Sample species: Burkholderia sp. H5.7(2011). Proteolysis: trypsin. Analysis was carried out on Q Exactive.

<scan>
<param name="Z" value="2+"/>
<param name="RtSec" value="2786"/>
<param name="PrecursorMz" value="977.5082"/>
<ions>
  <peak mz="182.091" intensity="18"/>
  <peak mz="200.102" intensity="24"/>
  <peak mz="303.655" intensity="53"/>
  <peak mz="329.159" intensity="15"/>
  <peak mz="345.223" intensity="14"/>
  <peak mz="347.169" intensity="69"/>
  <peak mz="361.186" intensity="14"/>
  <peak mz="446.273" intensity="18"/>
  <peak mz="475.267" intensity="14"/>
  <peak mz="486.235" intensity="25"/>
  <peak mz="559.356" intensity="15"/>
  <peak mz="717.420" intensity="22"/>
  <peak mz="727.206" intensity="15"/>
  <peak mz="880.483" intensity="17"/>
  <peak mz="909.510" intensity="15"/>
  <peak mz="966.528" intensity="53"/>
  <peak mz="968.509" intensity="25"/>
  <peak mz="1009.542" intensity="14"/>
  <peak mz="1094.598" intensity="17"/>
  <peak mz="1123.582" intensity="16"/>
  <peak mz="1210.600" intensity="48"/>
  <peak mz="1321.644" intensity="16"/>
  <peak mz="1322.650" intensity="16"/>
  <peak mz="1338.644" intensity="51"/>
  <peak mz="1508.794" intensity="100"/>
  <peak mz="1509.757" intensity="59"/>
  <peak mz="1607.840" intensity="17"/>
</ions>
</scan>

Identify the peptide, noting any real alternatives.
QAFVGLQSDQYGTLTLGR
Confidence: very strong, 99%
Lower-ranked matches: none

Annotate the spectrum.
345.223	y3
446.273	y4
559.356	y5
717.420	y7
880.483	y8
1123.582	y10
1210.600	y11
1338.644	y12
1508.794	y14
1607.840	y15
200.102	b2
347.169	b3
1321.644	y12-NH3
182.091	b2-H2O
329.159	b3-H2O
486.235	b5-NH3
968.509	p-H2O++
1322.650	y12-NH3 isotope

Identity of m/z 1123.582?
That peak, m/z 1123.582, is y10: the last 10 residues (DQYGTLTLGR), charge 1+.